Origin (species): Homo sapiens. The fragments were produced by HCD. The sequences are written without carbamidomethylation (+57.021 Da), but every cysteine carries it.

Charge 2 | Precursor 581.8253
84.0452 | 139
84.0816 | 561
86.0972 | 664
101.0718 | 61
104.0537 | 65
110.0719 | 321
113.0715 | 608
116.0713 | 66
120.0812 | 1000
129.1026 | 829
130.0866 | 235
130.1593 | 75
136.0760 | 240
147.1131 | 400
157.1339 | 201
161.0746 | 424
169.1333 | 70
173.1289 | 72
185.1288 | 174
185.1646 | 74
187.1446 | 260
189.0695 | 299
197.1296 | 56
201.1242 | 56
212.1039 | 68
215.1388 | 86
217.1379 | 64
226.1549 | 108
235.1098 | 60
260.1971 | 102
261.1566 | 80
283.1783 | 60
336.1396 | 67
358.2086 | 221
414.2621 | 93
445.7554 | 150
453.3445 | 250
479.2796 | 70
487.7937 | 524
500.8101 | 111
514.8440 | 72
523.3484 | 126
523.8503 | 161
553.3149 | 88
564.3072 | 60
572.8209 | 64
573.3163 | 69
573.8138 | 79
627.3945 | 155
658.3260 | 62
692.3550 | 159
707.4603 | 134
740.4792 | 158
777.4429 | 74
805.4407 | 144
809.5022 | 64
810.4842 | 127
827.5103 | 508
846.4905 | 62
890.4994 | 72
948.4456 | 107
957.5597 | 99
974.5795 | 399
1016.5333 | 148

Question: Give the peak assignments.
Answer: [(147.1131, "y1"), (261.1566, "y2"), (358.2086, "y3"), (627.3945, "y5"), (740.4792, "y6"), (827.5103, "y7"), (414.2621, "y7^2"), (974.5795, "y8"), (487.7937, "y8^2"), (553.3149, "y9^2"), (189.0695, "b2"), (336.1396, "b3"), (692.3550, "b6"), (805.4407, "b7"), (1016.5333, "b9"), (129.1026, "y1-H2O"), (130.0866, "y1-NH3"), (809.5022, "y7-H2O"), (810.4842, "y7-NH3"), (957.5597, "y8-NH3"), (479.2796, "y8-NH3^2"), (161.0746, "a2"), (777.4429, "a7"), (572.8209, "p-H2O^2"), (573.3163, "p-NH3^2"), (173.1289, "internal-SI-CO"), (201.1242, "internal-SI"), (212.1039, "internal-PN"), (235.1098, "internal-FS"), (84.0816, "imm(K-NH3)"), (86.0972, "imm(L/I)"), (104.0537, "imm(M)"), (120.0812, "imm(F)"), (573.8138, "p-NH3^2 M+1")]

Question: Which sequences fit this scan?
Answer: GMFSIRLPNK, probability 0.99

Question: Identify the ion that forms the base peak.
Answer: At m/z 120.0812 the ion is imm(F), which denotes the immonium ion of phenylalanine.

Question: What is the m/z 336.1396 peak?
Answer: The m/z 336.1396 peak is b3, meaning the first 3 residues (GMF), charge 1+.

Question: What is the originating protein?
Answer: Very-long-chain (3R)-3-hydroxyacyl-CoA dehydratase 1 (HACD1, B0YJ81), residues 232 to 241.